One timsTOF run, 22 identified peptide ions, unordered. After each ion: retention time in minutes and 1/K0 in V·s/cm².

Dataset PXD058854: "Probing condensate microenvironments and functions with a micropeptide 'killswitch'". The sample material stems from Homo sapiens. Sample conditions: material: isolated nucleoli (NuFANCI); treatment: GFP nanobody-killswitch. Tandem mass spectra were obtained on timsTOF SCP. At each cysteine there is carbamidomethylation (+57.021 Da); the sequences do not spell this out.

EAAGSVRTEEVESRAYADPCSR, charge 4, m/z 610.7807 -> 1/K0 0.853, RT 19.9 min
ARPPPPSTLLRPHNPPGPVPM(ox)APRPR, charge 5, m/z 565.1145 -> 1/K0 0.895, RT 27.0 min
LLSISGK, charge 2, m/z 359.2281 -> 1/K0 0.720, RT 23.0 min
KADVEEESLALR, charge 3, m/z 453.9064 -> 1/K0 0.765, RT 24.0 min
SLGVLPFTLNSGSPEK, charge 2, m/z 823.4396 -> 1/K0 1.024, RT 48.4 min
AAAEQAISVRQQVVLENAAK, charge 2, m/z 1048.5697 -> 1/K0 1.273, RT 30.3 min
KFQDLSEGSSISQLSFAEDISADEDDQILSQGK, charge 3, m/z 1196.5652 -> 1/K0 1.118, RT 49.0 min
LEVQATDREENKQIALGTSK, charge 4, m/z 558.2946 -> 1/K0 0.833, RT 22.6 min
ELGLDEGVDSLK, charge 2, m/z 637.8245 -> 1/K0 0.979, RT 35.1 min
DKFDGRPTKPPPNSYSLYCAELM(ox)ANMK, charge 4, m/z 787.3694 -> 1/K0 0.900, RT 39.7 min
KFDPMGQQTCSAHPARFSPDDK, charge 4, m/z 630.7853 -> 1/K0 0.874, RT 22.8 min
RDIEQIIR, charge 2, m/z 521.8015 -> 1/K0 0.860, RT 23.8 min
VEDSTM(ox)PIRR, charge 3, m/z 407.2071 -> 1/K0 0.717, RT 12.0 min
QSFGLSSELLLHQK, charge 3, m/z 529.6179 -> 1/K0 0.844, RT 39.4 min
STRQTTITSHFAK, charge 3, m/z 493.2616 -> 1/K0 0.790, RT 15.3 min
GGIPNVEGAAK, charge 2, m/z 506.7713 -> 1/K0 0.802, RT 21.4 min
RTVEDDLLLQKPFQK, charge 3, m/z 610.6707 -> 1/K0 0.877, RT 34.9 min
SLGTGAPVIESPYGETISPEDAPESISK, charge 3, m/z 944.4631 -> 1/K0 1.010, RT 42.8 min
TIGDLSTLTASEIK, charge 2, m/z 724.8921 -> 1/K0 1.022, RT 40.2 min
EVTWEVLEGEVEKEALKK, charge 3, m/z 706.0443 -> 1/K0 0.923, RT 46.9 min
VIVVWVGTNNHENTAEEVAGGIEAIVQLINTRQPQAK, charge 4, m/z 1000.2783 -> 1/K0 1.188, RT 63.1 min
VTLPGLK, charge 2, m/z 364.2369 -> 1/K0 0.724, RT 25.3 min